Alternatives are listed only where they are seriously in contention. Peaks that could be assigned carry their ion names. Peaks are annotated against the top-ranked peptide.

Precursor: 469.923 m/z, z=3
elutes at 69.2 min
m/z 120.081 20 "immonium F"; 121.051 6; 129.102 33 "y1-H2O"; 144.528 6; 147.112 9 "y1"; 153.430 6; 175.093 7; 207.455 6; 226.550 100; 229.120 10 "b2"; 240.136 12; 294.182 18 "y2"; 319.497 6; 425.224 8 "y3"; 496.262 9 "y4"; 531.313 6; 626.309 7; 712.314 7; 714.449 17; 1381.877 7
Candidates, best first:
  VEKIEALEAMFK 0.90
Formula: C64H106N14O19S
Theoretical neutral mass: 1406.7479 Da
Bonds covered: 5 of 11
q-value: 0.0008
Order not shown by the fragments: V1-E2, K3-E8

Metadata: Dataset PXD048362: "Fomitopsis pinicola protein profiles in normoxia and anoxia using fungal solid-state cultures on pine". Species sampled: Fomitopsis pinicola. Cleaved with trypsin. The experiment used Orbitrap Exploris 480 as its mass spectrometer.